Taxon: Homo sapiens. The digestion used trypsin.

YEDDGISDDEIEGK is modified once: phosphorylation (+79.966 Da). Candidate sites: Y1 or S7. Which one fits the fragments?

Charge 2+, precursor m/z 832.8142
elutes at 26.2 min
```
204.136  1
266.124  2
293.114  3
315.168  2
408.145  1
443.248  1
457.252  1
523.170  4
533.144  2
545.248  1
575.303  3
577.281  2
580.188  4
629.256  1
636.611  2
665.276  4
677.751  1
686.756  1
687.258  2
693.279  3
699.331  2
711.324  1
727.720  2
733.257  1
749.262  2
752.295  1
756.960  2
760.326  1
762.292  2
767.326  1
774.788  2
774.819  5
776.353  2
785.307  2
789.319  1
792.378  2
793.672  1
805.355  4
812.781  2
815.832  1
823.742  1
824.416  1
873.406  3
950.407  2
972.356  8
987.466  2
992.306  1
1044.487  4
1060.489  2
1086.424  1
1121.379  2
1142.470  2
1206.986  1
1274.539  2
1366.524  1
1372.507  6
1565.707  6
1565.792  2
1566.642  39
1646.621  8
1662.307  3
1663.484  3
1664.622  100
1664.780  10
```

Modified at S7: YEDDGIS[+79.9663]DDEIEGK. There is a fit between b4+ at 523.170, y8+ at 972.356 and y12+ at 1372.507 and S7, and none between b4+ at 523.170, y8+ at 972.356 and y12+ at 1372.507 and Y1.

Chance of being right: 99%
Fragment ions: {"204.14": "y2+", "293.11": "b2+", "315.17": "y3-H2O+", "408.15": "b3+", "523.17": "b4+", "575.30": "y5+", "580.19": "b5+", "629.26": "y11++", "665.28": "a6+", "677.75": "y12-H2O++", "686.76": "y12++", "687.26": "y12++ 13C", "693.28": "b6+", "762.29": "b7-H3PO4+", "805.36": "y7+", "972.36": "y8+", "987.47": "y9-H3PO4+", "1044.49": "y10-H3PO4+", "1121.38": "b10-H3PO4+", "1142.47": "y10+", "1274.54": "y12-H3PO4+", "1372.51": "y12+", "1664.62": "parent+"}